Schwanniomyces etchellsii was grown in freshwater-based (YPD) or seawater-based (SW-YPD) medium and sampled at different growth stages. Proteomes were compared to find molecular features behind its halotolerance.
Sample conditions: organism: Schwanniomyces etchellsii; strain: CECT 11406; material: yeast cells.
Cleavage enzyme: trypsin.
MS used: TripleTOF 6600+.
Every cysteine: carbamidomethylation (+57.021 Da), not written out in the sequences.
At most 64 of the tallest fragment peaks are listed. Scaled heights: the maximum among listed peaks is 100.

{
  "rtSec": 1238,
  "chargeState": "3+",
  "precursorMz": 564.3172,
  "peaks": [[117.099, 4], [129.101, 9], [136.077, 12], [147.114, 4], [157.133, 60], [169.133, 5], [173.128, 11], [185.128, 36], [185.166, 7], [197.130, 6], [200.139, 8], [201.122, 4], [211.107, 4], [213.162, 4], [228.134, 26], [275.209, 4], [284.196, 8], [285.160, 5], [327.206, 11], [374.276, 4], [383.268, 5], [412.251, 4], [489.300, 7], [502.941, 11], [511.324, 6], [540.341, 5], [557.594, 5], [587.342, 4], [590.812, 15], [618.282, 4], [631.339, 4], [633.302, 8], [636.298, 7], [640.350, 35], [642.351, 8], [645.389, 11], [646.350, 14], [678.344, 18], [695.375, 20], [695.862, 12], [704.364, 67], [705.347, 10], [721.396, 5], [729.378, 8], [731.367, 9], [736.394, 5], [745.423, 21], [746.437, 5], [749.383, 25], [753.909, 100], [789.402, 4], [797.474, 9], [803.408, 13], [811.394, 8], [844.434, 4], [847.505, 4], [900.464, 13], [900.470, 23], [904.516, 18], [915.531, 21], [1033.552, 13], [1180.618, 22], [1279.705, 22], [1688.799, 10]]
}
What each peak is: 129.101 -> y1-H2O, 147.114 -> y1, 157.133 -> a2, 185.128 -> b2, 200.139 -> internal VQ-CO, 228.134 -> internal VQ, 275.209 -> y2, 284.196 -> b3, 374.276 -> y3, 412.251 -> b4, 489.300 -> y4, 502.941 -> y14+++, 511.324 -> b5, 590.812 -> y11++, 631.339 -> y12-H2O++, 640.350 -> y12++, 645.389 -> y6, 695.375 -> y13-H2O++, 695.862 -> y13-NH3++, 704.364 -> y13++, 746.437 -> y7, 753.909 -> y14++, 847.505 -> y8, 904.516 -> y9, 1033.552 -> y10, 1180.618 -> y11, 1279.705 -> y12
Top hit: AIVQVFEGTTGVDVKK [good, 95%]
Calculated mass: 1689.9301 Da
Mass error: -0.2 ppm
Cleavages seen: 13 of 15
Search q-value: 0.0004
Precursor neutral mass: 1689.930 Da
Order taken from the database: A1-I2, G11-V12